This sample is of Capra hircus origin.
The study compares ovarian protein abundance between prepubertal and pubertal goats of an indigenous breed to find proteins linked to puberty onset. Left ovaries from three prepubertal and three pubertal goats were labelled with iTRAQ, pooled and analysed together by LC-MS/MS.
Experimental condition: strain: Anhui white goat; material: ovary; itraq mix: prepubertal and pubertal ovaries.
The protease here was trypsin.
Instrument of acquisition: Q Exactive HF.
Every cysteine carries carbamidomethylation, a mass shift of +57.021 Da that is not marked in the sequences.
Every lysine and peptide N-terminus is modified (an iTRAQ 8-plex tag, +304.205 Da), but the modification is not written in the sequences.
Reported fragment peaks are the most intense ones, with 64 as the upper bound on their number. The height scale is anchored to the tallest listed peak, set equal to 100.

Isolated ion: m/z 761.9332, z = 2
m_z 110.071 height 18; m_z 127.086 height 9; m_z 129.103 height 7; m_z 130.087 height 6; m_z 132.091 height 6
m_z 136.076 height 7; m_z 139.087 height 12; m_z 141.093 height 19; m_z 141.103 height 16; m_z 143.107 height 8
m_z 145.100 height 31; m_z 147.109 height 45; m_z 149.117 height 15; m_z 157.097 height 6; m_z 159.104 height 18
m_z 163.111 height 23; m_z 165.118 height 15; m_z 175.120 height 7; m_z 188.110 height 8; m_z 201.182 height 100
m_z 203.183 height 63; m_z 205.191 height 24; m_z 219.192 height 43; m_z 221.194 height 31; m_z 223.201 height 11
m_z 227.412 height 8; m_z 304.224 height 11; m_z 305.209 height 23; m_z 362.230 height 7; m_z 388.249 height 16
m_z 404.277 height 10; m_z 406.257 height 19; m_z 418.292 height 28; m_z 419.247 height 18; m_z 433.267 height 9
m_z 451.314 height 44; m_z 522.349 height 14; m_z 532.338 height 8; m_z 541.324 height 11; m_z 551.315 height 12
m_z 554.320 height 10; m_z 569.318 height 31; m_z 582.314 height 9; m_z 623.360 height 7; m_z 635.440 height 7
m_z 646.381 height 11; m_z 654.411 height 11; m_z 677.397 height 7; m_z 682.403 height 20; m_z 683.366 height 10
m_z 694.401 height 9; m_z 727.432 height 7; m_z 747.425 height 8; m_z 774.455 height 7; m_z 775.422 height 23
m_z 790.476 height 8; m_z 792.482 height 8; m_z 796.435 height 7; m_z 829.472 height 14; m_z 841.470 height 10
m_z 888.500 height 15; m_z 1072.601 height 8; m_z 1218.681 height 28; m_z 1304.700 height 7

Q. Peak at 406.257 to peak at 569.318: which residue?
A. Gap of 163.061 observed, consistent with residue mass 163.063 for tyrosine (Y).

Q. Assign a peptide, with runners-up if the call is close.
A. TYIFAGDK (confident)

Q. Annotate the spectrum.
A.
451.314 → y1
569.318 → b2
305.209 → cleaved tag
682.403 → b3
406.257 → b1
829.472 → b4
551.315 → b2-H2O
541.324 → a2
654.411 → a3
841.470 → y5
694.401 → y4
136.076 → Y immonium
623.360 → y3

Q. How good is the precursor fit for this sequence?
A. Calculated m/z: 761.9399; error: -8.8 ppm.